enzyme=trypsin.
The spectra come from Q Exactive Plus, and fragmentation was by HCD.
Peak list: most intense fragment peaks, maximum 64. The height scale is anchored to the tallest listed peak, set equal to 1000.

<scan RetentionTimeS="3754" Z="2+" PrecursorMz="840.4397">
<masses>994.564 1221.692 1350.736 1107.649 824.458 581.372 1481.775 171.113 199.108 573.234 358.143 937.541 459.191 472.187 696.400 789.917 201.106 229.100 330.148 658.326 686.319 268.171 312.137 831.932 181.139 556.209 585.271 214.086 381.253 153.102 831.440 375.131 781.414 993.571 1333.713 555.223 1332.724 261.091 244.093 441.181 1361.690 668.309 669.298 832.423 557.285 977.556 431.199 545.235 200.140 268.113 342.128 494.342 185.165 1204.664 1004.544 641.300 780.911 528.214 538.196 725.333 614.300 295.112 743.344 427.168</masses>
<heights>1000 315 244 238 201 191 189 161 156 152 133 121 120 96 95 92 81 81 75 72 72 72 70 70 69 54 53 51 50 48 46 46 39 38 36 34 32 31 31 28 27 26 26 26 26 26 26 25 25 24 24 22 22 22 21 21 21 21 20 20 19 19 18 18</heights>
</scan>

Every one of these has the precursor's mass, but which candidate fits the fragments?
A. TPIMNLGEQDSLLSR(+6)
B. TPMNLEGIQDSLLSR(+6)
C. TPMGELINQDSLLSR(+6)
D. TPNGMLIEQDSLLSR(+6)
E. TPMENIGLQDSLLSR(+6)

Answer: E (TPMENIGLQDSLLSR(+6)).

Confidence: confident, 99%
Fragment ions:
y9: 994.564
y11: 1221.692
y12: 1350.736
y10: 1107.649
y7: 824.458
y5: 581.372
y13: 1481.775
a2: 171.113
b2: 199.108
b5: 573.234
internal PME: 358.143
y8: 937.541
b4: 459.191
internal PMEN: 472.187
y6: 696.400
y14(2+): 789.917
internal PM-CO: 201.106
internal PM: 229.100
b3: 330.148
a6: 658.326
b6: 686.319
y2: 268.171
b3-H2O: 312.137
parent-NH3(2+): 831.932
y1: 181.139
b5-NH3: 556.209
internal PMENI: 585.271
y3: 381.253
parent-H2O(2+): 831.440
internal MEN: 375.131
y14-H2O(2+) 13C: 781.414
y12-NH3: 1333.713
b5-H2O: 555.223
y12-H2O: 1332.724
internal ME: 261.091
internal EN: 244.093
b4-H2O: 441.181
b6-H2O: 668.309
b6-NH3: 669.298
a4: 431.199
y4: 494.342
y11-NH3: 1204.664
y14-H2O(2+): 780.911
b7-H2O: 725.333
b7: 743.344